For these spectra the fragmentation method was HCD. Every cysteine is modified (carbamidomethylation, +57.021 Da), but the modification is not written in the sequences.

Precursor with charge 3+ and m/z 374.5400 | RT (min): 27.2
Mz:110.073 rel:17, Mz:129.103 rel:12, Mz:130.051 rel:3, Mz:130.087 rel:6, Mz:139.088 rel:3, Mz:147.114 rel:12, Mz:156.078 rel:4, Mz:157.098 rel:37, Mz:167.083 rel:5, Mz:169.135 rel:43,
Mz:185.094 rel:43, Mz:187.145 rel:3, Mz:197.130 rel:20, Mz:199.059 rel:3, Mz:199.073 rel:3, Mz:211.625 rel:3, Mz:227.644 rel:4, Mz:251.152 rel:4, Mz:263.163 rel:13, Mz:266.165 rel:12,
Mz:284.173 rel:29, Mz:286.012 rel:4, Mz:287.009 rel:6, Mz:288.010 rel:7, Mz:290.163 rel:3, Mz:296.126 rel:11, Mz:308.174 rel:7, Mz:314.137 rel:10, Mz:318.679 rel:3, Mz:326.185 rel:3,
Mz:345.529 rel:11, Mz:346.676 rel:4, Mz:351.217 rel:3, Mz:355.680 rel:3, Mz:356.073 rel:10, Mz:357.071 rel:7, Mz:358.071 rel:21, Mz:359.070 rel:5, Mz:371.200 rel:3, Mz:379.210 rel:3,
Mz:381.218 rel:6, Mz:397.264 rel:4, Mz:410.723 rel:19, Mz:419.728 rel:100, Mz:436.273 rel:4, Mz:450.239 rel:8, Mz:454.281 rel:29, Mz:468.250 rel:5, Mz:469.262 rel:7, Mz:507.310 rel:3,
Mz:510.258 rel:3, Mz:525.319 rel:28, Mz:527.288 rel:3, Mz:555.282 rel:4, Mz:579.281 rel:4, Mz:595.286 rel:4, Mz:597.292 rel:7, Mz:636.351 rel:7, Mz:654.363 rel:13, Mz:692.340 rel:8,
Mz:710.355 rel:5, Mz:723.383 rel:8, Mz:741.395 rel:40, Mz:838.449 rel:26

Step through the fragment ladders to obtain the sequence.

The 3+ precursor at m/z 374.5400 corresponds to a neutral mass of 1120.598 Da.

y series read C-terminus first; origin at water plus a proton (19.018):
y1 147.114: +128.096 = K
y2 284.173: +137.059 = H
y4 454.281: +170.108 = possibly A + V, or G + L/I
y5 525.319: +71.038 = A
y6 654.363: +129.044 = E
y7 741.395: +87.032 = S
y8 838.449: +97.054 = P
MH+ exceeds the last y ion by 283.16, corresponding to a gap of unknown composition

b ladder as read from the N-terminus, with a proton (1.007) as the base:
b2 185.094: +184.087 = possibly P + S
b4 381.218: +196.124 = possibly P + V
b5 468.250: +87.032 = S
b6 597.292: +129.042 = E

Joining the ladders at b 185.094 and y 838.449: 99.07 = V

From these steps alone: {184.087}VPSEA{170.108}HK.

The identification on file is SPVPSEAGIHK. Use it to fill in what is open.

SP weighs 184.085, for the gap of 184.087.
GI weighs 170.106, for the gap of 170.108.
Its calculated mass is 1120.588 Da, and the precursor gives 1120.598.

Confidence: very high, 99%
Labelled peaks:
imm H: 110.07
y(1)-H2O: 129.10
y(1)-NH3: 130.09
y(1): 147.11
a(2): 157.10
b(2)-H2O: 167.08
PV-CO internal: 169.14
b(2): 185.09
PV internal: 197.13
y(4) 2+: 227.64
IH internal: 251.15
y(5) 2+: 263.16
y(2)-H2O: 266.17
y(2): 284.17
PSE-H2O internal: 296.13
GIH internal: 308.17
PSE internal: 314.14
y(6)-H2O 2+: 318.68
y(10) 3+: 345.53
y(7) 2+: 371.20
AGIH internal: 379.21
b(4): 381.22
y(8)-H2O 2+: 410.72
y(8) 2+: 419.73
y(4)-H2O: 436.27
b(5)-H2O: 450.24
y(4): 454.28
b(5): 468.25
y(9) 2+: 469.26
PVPSE internal: 510.26
y(5): 525.32
PSEAGI internal: 555.28
b(6)-H2O: 579.28
b(6): 597.29
y(6)-H2O: 636.35
y(6): 654.36
y(7)-H2O: 723.38
y(7): 741.40
y(8): 838.45